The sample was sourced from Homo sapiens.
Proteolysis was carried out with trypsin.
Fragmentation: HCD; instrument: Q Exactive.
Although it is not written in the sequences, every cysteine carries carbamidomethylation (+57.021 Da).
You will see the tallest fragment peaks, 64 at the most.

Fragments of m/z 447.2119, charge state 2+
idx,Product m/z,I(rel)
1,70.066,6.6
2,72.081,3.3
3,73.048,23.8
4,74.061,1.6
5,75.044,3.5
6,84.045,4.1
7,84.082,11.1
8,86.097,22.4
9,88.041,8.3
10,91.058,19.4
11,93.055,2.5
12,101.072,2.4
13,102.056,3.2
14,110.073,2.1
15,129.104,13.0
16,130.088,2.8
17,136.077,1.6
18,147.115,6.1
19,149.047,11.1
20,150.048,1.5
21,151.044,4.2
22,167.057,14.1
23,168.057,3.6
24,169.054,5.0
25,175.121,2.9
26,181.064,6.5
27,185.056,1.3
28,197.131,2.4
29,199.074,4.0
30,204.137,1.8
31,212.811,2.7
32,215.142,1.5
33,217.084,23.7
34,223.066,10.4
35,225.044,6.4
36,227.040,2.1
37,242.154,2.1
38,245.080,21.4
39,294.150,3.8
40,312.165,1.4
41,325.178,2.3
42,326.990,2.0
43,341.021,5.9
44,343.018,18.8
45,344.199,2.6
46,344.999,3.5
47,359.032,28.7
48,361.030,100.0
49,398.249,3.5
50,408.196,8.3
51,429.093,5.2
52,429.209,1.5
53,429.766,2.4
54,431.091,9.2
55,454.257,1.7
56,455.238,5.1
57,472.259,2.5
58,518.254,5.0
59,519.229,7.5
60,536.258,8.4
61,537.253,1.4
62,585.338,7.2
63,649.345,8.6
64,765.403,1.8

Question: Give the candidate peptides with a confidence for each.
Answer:
1. DEIQNM[+15.9949]K: confident, 99%

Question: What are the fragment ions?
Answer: E-H2O immonium 84.045, K-NH3 immonium 84.082, L/I immonium 86.097, a1 88.041, Q immonium 101.072, E immonium 102.056, y1-H2O 129.104, y1-NH3 130.088, y1 147.115, a2 217.084, b2 245.080, y2 294.150, y5^2 325.178, y3-CH4SO 344.199, y3 408.196, y4-CH4SO 472.259, y4-NH3 519.229, y4 536.258, y5 649.345